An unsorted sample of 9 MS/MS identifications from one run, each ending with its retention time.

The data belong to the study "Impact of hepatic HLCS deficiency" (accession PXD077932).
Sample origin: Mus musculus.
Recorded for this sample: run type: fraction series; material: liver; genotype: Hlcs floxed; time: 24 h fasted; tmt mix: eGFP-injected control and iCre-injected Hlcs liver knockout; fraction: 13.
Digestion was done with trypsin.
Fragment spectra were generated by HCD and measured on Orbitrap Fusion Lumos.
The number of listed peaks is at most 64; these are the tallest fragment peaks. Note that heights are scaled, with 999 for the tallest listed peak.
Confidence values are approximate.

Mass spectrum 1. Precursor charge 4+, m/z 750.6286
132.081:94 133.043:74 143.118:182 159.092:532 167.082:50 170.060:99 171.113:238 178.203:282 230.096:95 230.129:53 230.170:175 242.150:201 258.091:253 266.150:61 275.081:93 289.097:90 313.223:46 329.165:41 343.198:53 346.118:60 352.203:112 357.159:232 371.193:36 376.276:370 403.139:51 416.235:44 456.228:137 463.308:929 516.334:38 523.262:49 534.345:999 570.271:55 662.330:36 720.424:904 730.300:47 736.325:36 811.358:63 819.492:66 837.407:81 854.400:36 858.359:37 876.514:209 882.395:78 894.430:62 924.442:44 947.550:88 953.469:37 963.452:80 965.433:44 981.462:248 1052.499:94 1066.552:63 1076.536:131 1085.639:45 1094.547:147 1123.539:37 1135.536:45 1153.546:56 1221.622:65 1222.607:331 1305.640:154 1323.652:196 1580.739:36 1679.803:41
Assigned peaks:
* 376.28 = y1
* 463.31 = y2
* 534.35 = y3
* 720.42 = y4
* 819.49 = y5
* 876.51 = y6
* 947.55 = y7
* 1221.62 = y9
* 171.11 = b2
* 242.15 = b3
* 837.41 = b8
* 894.43 = b9
* 981.46 = b10
* 1094.55 = b11
* 1222.61 = b12
* 1323.65 = b13
* 662.33 = b13++
* 1580.74 = b15
* 1679.80 = b16
* 516.33 = y3-H2O
* 352.20 = y4-NH3++
* 963.45 = b10-H2O
* 1076.54 = b11-H2O
* 1305.64 = b13-H2O
* 143.12 = a2
* 953.47 = a10
* 1066.55 = a11
* 230.10 = int PC(cam)-CO
* 258.09 = int PC(cam)
* 275.08 = int NC(cam)
* 289.10 = int C(cam)AG
* 343.20 = int IQT
* 346.12 = int NC(cam)A
* 357.16 = int PC(cam)V
* 371.19 = int AAVE
* 403.14 = int NC(cam)AG
* 456.23 = int PC(cam)VV
* 570.27 = int PC(cam)VVN
* 730.30 = int PC(cam)VVNC(cam)
* 133.04 = imm. C(cam)
* 159.09 = imm. W
* 230.17 = intact tag
Top candidate: VAAVETEHGSIQTPC(cam)VVNC(cam)AGVWASK(tmt) (99%)
tR = 57.9 min

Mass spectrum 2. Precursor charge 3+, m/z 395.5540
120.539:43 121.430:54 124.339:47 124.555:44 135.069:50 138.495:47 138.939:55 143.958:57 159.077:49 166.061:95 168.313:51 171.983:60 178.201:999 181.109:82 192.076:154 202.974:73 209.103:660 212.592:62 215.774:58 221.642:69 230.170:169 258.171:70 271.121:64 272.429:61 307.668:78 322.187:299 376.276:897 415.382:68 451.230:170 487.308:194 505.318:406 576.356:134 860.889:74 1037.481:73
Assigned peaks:
* 376.28 = y1
* 505.32 = y2
* 576.36 = y3
* 209.10 = b2
* 322.19 = b3
* 451.23 = b4
* 487.31 = y2-H2O
* 181.11 = a2
* 159.08 = int AS
* 230.17 = intact tag
Top candidate: AHLEASAEK(tmt) (99%)
tR = 17.0 min

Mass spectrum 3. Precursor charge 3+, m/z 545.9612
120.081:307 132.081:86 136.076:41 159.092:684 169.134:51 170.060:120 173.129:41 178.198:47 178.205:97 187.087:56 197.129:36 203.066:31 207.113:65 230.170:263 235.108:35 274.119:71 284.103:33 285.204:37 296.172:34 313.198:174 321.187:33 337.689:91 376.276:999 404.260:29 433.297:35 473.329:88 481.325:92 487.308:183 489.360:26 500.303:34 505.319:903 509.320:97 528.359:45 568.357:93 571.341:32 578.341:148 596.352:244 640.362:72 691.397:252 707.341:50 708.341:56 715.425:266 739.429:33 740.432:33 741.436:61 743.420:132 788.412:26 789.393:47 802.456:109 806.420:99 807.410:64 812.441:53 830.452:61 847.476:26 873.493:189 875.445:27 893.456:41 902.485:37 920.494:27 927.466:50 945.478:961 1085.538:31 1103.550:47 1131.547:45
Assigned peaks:
* 376.28 = y1
* 505.32 = y2
* 691.40 = y3
* 806.42 = y4
* 893.46 = y5
* 313.20 = b3
* 509.32 = b5
* 596.35 = b6
* 743.42 = b7
* 830.45 = b8
* 945.48 = b9
* 487.31 = y2-H2O
* 337.69 = y3-NH3++
* 788.41 = y4-H2O
* 789.39 = y4-NH3
* 875.45 = y5-H2O
* 296.17 = b3-NH3
* 578.34 = b6-H2O
* 812.44 = b8-H2O
* 927.47 = b9-H2O
* 285.20 = a3
* 481.33 = a5
* 568.36 = a6
* 715.43 = a7
* 802.46 = a8
* 169.13 = int PV-CO
* 197.13 = int PV
* 203.07 = int SD
* 207.11 = int SF-CO
* 235.11 = int SF
* 120.08 = imm. F
* 159.09 = imm. W
* 230.17 = intact tag
Top candidate: GVRPVSFSDWEK(tmt) (99%)
tR = 54.8 min

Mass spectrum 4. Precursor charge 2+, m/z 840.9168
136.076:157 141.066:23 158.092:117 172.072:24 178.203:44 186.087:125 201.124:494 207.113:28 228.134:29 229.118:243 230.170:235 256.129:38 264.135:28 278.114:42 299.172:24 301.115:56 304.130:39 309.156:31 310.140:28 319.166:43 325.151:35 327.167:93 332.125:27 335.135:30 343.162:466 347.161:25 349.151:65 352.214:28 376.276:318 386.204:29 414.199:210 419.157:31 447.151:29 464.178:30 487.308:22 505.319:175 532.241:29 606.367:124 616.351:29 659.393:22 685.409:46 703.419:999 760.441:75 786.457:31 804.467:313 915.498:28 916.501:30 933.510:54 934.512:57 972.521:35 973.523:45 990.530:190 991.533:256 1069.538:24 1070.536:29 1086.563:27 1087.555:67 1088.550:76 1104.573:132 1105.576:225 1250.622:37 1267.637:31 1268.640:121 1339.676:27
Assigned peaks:
* 376.28 = y1
* 505.32 = y2
* 606.37 = y3
* 703.42 = y4
* 804.47 = y5
* 933.51 = y6
* 990.53 = y7
* 1104.57 = y8
* 1267.64 = y9
* 229.12 = b2
* 343.16 = b3
* 414.20 = b4
* 487.31 = y2-H2O
* 685.41 = y4-H2O
* 786.46 = y5-H2O
* 915.50 = y6-H2O
* 972.52 = y7-H2O
* 1086.56 = y8-H2O
* 1087.56 = y8-NH3
* 1250.62 = y9-NH3
* 325.15 = b3-H2O
* 201.12 = a2
* 386.20 = a4
* 158.09 = int NA-CO
* 172.07 = int NG
* 186.09 = int NA
* 228.13 = int IN
* 278.11 = int YN
* 299.17 = int INA
* 301.12 = int NGE
* 335.14 = int YNG
* 349.15 = int NAY
* 464.18 = int YNGE
* 136.08 = imm. Y
* 230.17 = intact tag
* 916.50 = y6-H2O 13C
* 934.51 = y6 13C
* 1088.55 = y8-NH3 13C
Top candidate: DINAYNGETPTEK(tmt) (99%)
tR = 38.2 min

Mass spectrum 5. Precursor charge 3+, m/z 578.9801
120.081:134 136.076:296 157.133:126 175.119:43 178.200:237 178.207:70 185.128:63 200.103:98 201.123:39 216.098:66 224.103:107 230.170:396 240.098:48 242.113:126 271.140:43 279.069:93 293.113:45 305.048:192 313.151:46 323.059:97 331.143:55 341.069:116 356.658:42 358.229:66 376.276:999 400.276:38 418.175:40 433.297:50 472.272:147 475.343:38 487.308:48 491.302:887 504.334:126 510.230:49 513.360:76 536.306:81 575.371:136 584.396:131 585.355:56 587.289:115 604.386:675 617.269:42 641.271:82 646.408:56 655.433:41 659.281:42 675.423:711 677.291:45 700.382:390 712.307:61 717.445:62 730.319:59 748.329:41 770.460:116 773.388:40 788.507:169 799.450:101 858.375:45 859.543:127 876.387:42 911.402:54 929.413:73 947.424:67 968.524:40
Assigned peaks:
* 376.28 = y1
* 491.30 = y2
* 604.39 = y3
* 675.42 = y4
* 788.51 = y5
* 859.54 = y6
* 677.29 = b7
* 748.33 = b8
* 876.39 = b9
* 947.42 = b10
* 242.11 = b3-H2O
* 313.15 = b4-H2O
* 659.28 = b7-H2O
* 730.32 = b8-H2O
* 858.38 = b9-H2O
* 929.41 = b10-H2O
* 157.13 = int AL-CO
* 185.13 = int AL
* 200.10 = int AQ
* 216.10 = int SQ
* 271.14 = int AQA
* 331.14 = int QMA
* 418.18 = int ASQM
* 230.17 = intact tag
Top candidate: GTTASQMAQALALDK(tmt) (99%)
tR = 59.8 min

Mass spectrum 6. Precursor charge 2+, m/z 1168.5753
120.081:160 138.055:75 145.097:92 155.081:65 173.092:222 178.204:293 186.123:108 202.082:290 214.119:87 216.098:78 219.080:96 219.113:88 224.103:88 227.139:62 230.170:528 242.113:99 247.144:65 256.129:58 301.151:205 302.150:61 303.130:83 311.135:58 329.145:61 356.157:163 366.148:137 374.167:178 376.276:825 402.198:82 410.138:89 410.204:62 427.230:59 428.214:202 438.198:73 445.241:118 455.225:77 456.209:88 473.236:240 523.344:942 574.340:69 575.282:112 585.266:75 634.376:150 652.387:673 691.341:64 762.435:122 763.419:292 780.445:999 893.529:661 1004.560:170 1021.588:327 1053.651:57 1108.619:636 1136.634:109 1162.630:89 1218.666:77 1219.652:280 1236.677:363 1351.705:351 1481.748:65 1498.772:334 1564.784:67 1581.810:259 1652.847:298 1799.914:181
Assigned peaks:
* 376.28 = y1
* 523.34 = y2
* 652.39 = y3
* 780.45 = y4
* 893.53 = y5
* 1021.59 = y6
* 1108.62 = y7
* 1236.68 = y8
* 1351.71 = y9
* 1498.77 = y10
* 173.09 = b2
* 374.17 = b4
* 473.24 = b5
* 691.34 = b7
* 634.38 = y3-H2O
* 762.44 = y4-H2O
* 763.42 = y4-NH3
* 1004.56 = y6-NH3
* 1218.67 = y8-H2O
* 1219.65 = y8-NH3
* 1481.75 = y10-NH3
* 1581.81 = y11-CH4SO
* 1652.85 = y12-CH4SO
* 1799.91 = y13-CH4SO
* 155.08 = b2-H2O
* 242.11 = b3-H2O
* 356.16 = b4-H2O
* 455.23 = b5-H2O
* 456.21 = b5-NH3
* 145.10 = a2
* 445.24 = a5
* 186.12 = int NV-CO
* 202.08 = int SN
* 214.12 = int NV
* 216.10 = int QS
* 219.08 = int AM(ox)
* 219.11 = int FA
* 247.14 = int VF
* 301.15 = int SNV
* 303.13 = int TSN
* 366.15 = int FAM(ox)
* 402.20 = int TSNV
* 410.14 = int M(ox)FD
* 120.08 = imm. F
* 230.17 = intact tag
Top candidate: ATSNVFAM(ox)FDQSQIQEFK(tmt) (99%)
tR = 65.9 min

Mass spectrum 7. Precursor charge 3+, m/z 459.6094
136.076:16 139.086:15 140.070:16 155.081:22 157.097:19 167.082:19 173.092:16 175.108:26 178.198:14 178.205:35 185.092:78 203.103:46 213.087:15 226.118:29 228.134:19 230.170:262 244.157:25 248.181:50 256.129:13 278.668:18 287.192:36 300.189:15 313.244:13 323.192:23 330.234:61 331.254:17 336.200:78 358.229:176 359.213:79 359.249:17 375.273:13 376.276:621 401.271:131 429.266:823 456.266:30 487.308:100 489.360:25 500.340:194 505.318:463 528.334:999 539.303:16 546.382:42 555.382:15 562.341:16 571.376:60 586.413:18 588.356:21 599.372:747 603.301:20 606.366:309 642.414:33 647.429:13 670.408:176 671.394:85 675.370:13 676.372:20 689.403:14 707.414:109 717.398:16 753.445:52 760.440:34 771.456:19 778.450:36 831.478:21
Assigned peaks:
* 376.28 = y1
* 505.32 = y2
* 606.37 = y3
* 707.41 = y4
* 778.45 = y5
* 287.19 = b1
* 358.23 = b2
* 429.27 = b3
* 528.33 = b4
* 599.37 = b5
* 670.41 = b6
* 771.46 = b7
* 359.25 = y1-NH3
* 487.31 = y2-H2O
* 244.16 = y2-H2O++
* 588.36 = y3-H2O
* 689.40 = y4-H2O
* 760.44 = y5-H2O
* 831.48 = y6-H2O
* 753.45 = b7-H2O
* 330.23 = a2
* 401.27 = a3
* 500.34 = a4
* 571.38 = a5
* 642.41 = a6
* 155.08 = int AT-H2O
* 173.09 = int AT
* 175.11 = int TT-CO
* 185.09 = int TT-H2O
* 203.10 = int TT
* 230.17 = intact tag
Top candidate: (tmt)-GAAVAATTEK(tmt) (99%)
tR = 30.9 min

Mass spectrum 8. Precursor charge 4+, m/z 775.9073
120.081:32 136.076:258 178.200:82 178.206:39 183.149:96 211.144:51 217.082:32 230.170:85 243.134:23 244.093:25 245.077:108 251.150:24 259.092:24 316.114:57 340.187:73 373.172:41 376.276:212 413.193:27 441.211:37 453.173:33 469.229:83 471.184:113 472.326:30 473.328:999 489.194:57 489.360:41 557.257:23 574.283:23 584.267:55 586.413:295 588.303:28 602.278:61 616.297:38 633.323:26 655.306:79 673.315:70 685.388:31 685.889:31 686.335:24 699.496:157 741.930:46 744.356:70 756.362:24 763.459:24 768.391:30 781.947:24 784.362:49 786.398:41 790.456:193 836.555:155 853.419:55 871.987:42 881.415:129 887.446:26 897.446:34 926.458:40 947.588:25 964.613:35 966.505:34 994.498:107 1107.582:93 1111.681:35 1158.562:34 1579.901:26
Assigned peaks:
* 376.28 = y1
* 473.33 = y2
* 586.41 = y3
* 699.50 = y4
* 836.56 = y5
* 964.61 = y6
* 1111.68 = y7
* 685.39 = y9++
* 741.93 = y10++
* 1579.90 = y11
* 790.46 = y11++
* 871.99 = y12++
* 1107.58 = y17++
* 489.19 = b6
* 602.28 = b7
* 673.32 = b8
* 786.40 = b9
* 887.45 = b10
* 1158.56 = b13
* 947.59 = y6-NH3
* 781.95 = y11-NH3++
* 471.18 = b6-H2O
* 584.27 = b7-H2O
* 655.31 = b8-H2O
* 768.39 = b9-H2O
* 926.46 = b11-H2O
* 574.28 = a7
* 183.15 = int PL-CO
* 211.14 = int PL
* 217.08 = int TD
* 243.13 = int LE
* 244.09 = int DGA
* 245.08 = int DE
* 251.15 = int HL
* 259.09 = int EE
* 316.11 = int DEA
* 340.19 = int PLE
* 373.17 = int TGVD
* 413.19 = int FQH
* 469.23 = int PLEE
* 616.30 = int PLEEF
* 744.36 = int PLEEFQ
* 120.08 = imm. F
* 136.08 = imm. Y
* 230.17 = intact tag
* 685.89 = y9++ 13C
Top candidate: SGTDGAIALTGVDEAYPLEEFQHLLPK(tmt) (99%)
tR = 76.4 min

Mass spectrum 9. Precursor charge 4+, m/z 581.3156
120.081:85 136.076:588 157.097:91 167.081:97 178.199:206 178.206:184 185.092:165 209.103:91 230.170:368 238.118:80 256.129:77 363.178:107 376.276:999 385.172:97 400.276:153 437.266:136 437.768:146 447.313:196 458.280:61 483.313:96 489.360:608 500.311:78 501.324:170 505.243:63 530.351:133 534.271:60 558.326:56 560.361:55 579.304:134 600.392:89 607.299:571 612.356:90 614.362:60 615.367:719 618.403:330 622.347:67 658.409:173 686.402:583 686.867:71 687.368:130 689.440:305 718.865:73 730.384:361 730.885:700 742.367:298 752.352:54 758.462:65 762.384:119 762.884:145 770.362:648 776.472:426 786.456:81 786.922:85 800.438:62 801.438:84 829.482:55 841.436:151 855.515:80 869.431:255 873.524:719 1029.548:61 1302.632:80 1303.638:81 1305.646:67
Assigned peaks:
* 376.28 = y1
* 447.31 = y2
* 718.87 = y10++
* 762.38 = y11++
* 400.28 = b2
* 501.32 = b3
* 615.37 = b4
* 686.40 = b5
* 530.35 = y3-CH4SO
* 686.87 = y10-CH4SO++
* 730.38 = y11-CH4SO++
* 483.31 = b3-H2O
* 658.41 = a5
* 230.17 = intact tag
* 762.88 = y11++ 13C
Top candidate: (tmt)-GITNALSEEDREALM(ox)AK(tmt) (99%)
tR = 56.5 min